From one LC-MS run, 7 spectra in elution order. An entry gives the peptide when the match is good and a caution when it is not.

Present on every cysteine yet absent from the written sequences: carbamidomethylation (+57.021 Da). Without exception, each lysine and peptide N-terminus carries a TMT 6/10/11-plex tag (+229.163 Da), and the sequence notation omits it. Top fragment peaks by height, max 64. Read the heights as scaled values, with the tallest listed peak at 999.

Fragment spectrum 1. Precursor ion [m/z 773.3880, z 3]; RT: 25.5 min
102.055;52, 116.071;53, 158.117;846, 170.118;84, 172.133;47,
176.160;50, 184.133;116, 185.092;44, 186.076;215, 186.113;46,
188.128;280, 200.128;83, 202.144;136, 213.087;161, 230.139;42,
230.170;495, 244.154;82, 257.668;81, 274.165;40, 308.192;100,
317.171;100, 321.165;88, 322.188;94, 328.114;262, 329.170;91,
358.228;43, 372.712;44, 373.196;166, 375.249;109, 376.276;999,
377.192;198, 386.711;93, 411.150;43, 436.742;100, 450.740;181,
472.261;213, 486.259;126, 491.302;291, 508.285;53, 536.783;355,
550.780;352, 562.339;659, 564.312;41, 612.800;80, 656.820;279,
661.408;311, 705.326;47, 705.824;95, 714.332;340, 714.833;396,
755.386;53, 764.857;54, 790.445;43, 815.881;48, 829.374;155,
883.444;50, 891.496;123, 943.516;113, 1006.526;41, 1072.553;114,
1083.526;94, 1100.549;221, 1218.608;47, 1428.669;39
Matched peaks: 376.276: y1, 491.302: y2, 562.339: y3, 1006.526: y7, 1218.608: y9, 358.228: b1, 257.668: b2++, 322.188: b3++, 386.711: b4++, 450.740: b5++, 486.259: b6++, 1100.549: b7, 550.780: b7++, 656.820: b9++, 755.386: b4-NH3, 883.444: b5-NH3, 1083.526: b7-NH3, 1072.553: a7, 102.055: immonium E, 230.170: cleaved tag
Best match: QREEQAEPDGTE[Methyl]E[Methyl]ADK (fairly high)
Calculated mass: 2317.1439 Da; Precursor mass error: -0.8 ppm

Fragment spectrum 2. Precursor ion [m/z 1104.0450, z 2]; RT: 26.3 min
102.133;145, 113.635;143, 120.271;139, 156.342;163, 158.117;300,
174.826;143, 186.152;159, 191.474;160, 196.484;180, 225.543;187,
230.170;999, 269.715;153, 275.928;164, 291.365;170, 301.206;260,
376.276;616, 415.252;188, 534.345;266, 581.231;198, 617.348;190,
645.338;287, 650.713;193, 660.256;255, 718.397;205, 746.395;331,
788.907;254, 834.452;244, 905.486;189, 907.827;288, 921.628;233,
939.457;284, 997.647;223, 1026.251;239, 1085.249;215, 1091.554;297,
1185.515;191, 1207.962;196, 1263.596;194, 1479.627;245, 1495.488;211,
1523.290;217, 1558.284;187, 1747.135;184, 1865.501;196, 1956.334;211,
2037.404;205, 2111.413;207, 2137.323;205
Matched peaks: 376.276: y1, 534.345: y3, 834.452: y7, 905.486: y8, 1091.554: y10, 301.206: b1, 415.252: b3, 645.338: b5, 746.395: b6, 617.348: a5, 718.397: a6, 230.170: cleaved tag
Best match: AGGTETPSAN[Deamidated]GEAGGGESAK (fairly high)
Calculated mass: 2206.0755 Da; Precursor mass error: -0.0 ppm

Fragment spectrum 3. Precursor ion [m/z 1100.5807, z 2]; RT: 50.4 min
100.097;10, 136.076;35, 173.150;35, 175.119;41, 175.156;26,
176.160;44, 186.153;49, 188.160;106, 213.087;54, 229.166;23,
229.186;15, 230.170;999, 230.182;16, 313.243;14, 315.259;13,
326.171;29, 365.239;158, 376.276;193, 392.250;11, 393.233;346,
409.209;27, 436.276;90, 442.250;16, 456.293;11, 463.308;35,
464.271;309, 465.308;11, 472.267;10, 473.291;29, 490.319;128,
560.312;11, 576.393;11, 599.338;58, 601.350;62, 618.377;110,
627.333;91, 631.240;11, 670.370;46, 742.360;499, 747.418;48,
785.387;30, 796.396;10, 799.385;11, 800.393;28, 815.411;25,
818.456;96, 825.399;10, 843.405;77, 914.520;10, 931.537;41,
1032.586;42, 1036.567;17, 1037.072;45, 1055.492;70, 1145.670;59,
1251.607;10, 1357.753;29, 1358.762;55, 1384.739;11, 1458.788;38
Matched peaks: 376.276: y1, 490.319: y2, 618.377: y3, 747.418: y4, 818.456: y5, 931.537: y6, 1032.586: y7, 1145.670: y8, 1357.753: y10, 1458.788: y11, 393.233: b1, 464.271: b2, 627.333: b3, 742.360: b4, 843.405: b5, 1055.492: b7, 473.291: y2-NH3, 601.350: y3-NH3, 914.520: y6-NH3, 670.370: y10-H2O++, 825.399: b5-H2O, 1251.607: b9-H2O, 365.239: a1, 436.276: a2, 599.338: a3, 815.411: a5, 213.087: internal PD, 326.171: internal PDL, 136.076: immonium Y, 230.170: cleaved tag
Best match: YAYDTPDLTLAEQNK (high)
Calculated mass: 2199.1465 Da; Precursor mass error: +0.2 ppm

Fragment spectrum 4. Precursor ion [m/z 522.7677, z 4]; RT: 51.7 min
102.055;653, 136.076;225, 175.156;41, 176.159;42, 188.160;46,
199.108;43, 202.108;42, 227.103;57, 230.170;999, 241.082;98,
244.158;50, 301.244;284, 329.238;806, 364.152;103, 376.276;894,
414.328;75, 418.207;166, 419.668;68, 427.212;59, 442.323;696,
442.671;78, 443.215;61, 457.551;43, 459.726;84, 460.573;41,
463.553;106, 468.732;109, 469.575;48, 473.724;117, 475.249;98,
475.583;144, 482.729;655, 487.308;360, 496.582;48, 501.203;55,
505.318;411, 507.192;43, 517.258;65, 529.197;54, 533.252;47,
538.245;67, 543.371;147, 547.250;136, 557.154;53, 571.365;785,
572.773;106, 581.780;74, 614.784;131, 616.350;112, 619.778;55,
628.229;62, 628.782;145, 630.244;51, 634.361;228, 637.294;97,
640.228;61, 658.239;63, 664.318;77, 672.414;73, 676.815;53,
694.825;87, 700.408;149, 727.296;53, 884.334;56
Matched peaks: none
Best match: no peptide assigned

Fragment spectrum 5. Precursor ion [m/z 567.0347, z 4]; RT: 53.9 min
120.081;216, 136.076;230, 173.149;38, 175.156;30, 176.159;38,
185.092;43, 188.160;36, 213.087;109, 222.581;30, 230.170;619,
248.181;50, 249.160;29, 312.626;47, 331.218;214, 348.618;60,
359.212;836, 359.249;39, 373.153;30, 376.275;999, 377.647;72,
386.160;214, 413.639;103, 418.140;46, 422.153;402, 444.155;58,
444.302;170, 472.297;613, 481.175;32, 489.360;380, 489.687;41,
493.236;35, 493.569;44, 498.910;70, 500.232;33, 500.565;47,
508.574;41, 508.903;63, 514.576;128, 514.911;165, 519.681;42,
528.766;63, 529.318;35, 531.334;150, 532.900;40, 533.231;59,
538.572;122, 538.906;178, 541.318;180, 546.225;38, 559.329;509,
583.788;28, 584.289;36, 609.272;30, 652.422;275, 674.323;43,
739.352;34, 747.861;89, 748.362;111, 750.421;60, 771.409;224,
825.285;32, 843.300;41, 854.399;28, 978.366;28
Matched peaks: 376.275: y1, 489.360: y2, 652.422: y3, 528.766: y7++, 674.323: y9++, 747.861: y10++, 359.212: b1, 472.297: b2, 559.329: b3, 771.409: b5, 359.249: y1-NH3, 583.788: y8-H2O++, 739.352: y10-NH3++, 541.318: b3-H2O, 331.218: a1, 444.302: a2, 531.334: a3, 185.092: internal SP, 213.087: internal PD, 120.081: immonium F, 136.076: immonium Y, 230.170: cleaved tag, 584.289: y8-H2O++ isotope, 748.362: y10++ isotope
Best match: ELSPDFYQPGPDYIK with a calcium ion in place of two protons (+37.947 Da); the site is not settled (fairly high)

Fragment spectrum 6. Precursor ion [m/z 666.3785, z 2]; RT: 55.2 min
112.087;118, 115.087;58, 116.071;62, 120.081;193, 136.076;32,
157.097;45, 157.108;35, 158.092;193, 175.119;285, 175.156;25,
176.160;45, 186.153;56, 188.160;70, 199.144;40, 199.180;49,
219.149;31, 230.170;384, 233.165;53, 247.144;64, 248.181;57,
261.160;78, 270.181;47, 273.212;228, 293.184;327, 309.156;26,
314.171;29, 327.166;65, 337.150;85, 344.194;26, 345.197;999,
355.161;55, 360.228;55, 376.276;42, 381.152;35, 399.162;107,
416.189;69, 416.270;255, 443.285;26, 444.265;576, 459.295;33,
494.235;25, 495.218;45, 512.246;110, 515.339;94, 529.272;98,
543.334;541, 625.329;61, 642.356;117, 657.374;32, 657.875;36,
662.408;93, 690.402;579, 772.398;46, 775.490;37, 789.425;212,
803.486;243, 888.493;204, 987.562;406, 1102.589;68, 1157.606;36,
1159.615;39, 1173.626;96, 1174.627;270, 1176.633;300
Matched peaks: 175.119: y1, 416.189: y4, 529.272: y5, 642.356: y6, 789.425: y7, 888.493: y8, 987.562: y9, 345.197: b1, 444.265: b2, 543.334: b3, 690.402: b4, 803.486: b5, 157.108: y1-H2O, 158.092: y1-NH3, 399.162: y4-NH3, 512.246: y5-NH3, 625.329: y6-NH3, 772.398: y7-NH3, 416.270: a2, 515.339: a3, 662.408: a4, 775.490: a5, 657.374: precursor-H2O++, 199.144: internal VV, 219.149: internal VF-CO, 233.165: internal FL-CO, 247.144: internal VF, 261.160: internal FL, 355.161: internal ID[Dehydrated]GS, 360.228: internal VFL, 459.295: internal VVFL, 112.087: immonium R-NH3, 120.081: immonium F, 230.170: cleaved tag, 657.875: precursor-H2O++ isotope
Best match: DVVFLID[Dehydrated]GSR (medium); alternatively DVVFLIDGS[Dehydrated]R (very low)
These differ only in where the modification sits.

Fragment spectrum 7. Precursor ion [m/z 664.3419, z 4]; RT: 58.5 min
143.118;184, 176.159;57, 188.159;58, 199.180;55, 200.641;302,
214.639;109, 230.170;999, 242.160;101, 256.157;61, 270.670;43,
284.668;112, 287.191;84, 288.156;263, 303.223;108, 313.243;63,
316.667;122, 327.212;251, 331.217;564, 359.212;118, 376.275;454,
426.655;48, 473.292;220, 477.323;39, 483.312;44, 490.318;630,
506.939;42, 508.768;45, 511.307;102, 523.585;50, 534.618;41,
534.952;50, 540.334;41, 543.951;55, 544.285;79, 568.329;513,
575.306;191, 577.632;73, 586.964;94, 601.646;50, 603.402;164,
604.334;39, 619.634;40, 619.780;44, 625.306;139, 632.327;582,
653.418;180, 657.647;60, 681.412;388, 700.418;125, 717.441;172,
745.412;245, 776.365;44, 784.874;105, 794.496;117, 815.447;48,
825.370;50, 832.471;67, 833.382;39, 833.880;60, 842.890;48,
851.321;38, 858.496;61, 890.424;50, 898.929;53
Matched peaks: 376.275: y1, 490.318: y2, 603.402: y3, 717.441: y4, 832.471: y5, 784.874: y11++, 898.929: y13++, 331.217: b1, 575.306: b3, 632.327: b4, 745.412: b5, 858.496: b6, 473.292: y2-NH3, 700.418: y4-NH3, 815.447: y5-NH3, 619.780: y8-NH3++, 776.365: y11-NH3++, 833.382: y12-H2O++, 833.880: y12-NH3++, 890.424: y13-NH3++, 511.307: b3-CH4SO, 568.329: b4-CH4SO, 681.412: b5-CH4SO, 794.496: b6-CH4SO, 303.223: a1, 604.334: a4, 230.170: cleaved tag
Best match: TPM[Oxidation]GIILDALEQQEDNINK with a calcium ion in place of two protons (+37.947 Da) (unlocalised) (medium); alternatively TP[Oxidation]MGIILDALEQQEDNINK with a calcium ion in place of two protons (+37.947 Da); the site is not settled (very low)
These differ only in where the modification sits.

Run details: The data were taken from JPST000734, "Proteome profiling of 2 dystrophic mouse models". This sample is of Mus musculus origin. Experimental condition: strain: C57BL/6 background; material: tibialis anterior muscle; health: mixed: healthy and Duchenne muscular dystrophy models; time: 16 weeks of age; multiplexed genotypes: wild type, mdx, mdx52 (3 mice each); fraction: IEF fraction 16. Peptides were generated by digestion with trypsin. Spectra were acquired by HCD fragmentation; the instrument was Q Exactive.